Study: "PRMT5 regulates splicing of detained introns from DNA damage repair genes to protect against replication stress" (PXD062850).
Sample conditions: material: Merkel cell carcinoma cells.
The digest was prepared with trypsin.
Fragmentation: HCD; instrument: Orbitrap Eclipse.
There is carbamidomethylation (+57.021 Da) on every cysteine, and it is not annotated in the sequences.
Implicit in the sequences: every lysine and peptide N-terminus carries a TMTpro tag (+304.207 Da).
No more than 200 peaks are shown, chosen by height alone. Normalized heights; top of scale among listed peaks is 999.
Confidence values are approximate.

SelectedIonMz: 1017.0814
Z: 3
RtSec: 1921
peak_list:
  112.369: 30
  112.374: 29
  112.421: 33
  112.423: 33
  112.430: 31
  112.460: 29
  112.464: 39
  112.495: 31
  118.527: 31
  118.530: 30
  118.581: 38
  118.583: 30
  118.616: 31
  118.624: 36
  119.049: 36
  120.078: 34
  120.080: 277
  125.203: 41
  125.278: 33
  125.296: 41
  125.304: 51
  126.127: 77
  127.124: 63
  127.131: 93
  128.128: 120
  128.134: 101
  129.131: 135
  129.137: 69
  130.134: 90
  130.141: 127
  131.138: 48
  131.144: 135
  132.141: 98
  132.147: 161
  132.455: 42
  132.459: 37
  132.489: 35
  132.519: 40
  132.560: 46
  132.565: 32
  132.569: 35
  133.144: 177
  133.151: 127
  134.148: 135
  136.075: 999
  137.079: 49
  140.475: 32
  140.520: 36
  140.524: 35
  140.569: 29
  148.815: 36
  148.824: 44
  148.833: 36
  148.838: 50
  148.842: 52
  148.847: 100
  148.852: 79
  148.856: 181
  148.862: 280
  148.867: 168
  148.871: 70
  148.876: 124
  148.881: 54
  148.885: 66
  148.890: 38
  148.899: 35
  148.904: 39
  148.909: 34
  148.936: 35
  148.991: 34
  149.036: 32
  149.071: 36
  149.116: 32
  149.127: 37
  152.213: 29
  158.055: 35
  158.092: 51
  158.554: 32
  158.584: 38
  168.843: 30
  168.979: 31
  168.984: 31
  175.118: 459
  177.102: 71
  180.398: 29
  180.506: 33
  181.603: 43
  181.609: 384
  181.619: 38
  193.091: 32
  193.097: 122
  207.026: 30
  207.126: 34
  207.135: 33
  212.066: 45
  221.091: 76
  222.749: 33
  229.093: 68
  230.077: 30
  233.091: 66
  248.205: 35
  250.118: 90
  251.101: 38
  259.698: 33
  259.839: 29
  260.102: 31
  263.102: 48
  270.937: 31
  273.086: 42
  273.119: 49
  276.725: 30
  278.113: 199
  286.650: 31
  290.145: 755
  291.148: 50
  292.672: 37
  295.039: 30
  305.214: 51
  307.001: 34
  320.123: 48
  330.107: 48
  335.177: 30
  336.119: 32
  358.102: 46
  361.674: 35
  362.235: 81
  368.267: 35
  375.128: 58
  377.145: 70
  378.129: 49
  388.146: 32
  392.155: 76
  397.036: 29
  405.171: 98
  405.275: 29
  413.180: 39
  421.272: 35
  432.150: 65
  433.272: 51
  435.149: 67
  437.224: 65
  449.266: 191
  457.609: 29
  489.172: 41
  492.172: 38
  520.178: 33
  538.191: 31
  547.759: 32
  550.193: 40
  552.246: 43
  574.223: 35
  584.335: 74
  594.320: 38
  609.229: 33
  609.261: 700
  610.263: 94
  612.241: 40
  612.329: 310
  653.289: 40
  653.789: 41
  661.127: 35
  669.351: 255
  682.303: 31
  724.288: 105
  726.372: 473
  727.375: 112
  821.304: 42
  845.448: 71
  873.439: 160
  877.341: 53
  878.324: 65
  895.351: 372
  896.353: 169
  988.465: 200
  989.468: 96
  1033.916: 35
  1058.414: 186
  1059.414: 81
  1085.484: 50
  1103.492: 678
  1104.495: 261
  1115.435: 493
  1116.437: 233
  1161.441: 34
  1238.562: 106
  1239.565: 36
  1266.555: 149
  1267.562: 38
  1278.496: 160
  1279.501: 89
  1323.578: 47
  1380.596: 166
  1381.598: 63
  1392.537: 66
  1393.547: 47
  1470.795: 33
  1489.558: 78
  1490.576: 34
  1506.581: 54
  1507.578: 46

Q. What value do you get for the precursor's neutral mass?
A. Computed: 3048.222 Da. Method: (m/z − 1.00728) × 3.

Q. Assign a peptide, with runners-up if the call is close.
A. GSYGGFDDYGGYNNYGYGNDGFDDR (99%)

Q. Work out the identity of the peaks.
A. 136.075 is immonium Y; 290.145 is y2; 609.261 is y5; 1103.492 is b8; 1115.435 is y10; 726.372 is b5; 175.118 is y1; 895.351 is y8; 612.329 is b3; 120.080 is immonium F; 1104.495 is b8 M+1; 669.351 is b4; 1116.437 is y10 M+1; 988.465 is b7; 278.113 is int(YN); 449.266 is b2; 1058.414 is y9; 133.144 is reporter; 896.353 is y8 M+1; 1380.596 is b11; 132.147 is reporter; 873.439 is b6; 1278.496 is y11; 1266.555 is b9; 131.144 is reporter; 134.148 is reporter; 129.131 is reporter; 130.141 is reporter; 133.151 is reporter; 193.097 is int(YG-CO); 128.128 is reporter; 727.375 is b5 M+1; 1238.562 is a9; 724.288 is y6; 128.134 is reporter; 132.141 is reporter; 405.171 is y3; 989.468 is b7 M+1; 610.263 is y5 M+1; 127.131 is reporter; 130.134 is reporter; 250.118 is int(YN-CO); 1279.501 is y11 M+1; 1059.414 is y9 M+1; 362.235 is b1; 1489.558 is y13-NH3; 126.127 is reporter; 392.155 is int(YNN); 221.091 is int(YG); 584.335 is a3; 845.448 is a6; 377.145 is int(GGFD); 129.137 is reporter; 229.093 is int(NN); 435.149 is int(GFDD); 233.091 is int(SY-H2O); 1392.537 is y12; 878.324 is y8-NH3; 127.124 is reporter; 1381.598 is b11 M+1; 1506.581 is y13; 877.341 is y8-H2O; 305.214 is tag ion; 158.092 is y1-NH3; 291.148 is y2 M+1; 1085.484 is b8-H2O; 137.079 is immonium Y M+1; 273.119 is y2-NH3; 378.129 is int(FDD); 131.138 is reporter; 263.102 is int(FD); 320.123 is int(GFD); 1393.547 is y12 M+1; 1323.578 is b10; 1507.578 is y13 M+1; 821.304 is y7-NH3; 594.320 is b3-H2O; 1267.562 is b9 M+1; 251.101 is int(SY); 1239.565 is a9 M+1; 421.272 is a2; 336.119 is int(DYG); 388.146 is y3-NH3; 230.077 is int(ND)

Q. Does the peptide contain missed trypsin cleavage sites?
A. There are none.

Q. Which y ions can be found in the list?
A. y1, y2, y3, y5, y6, y8, y9, y10, y11, y12 and y13.

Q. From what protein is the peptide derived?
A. Isoform 2 of Heterogeneous nuclear ribonucleoprotein H3 (HNRNPH3, P31942-2), residues 130 to 154.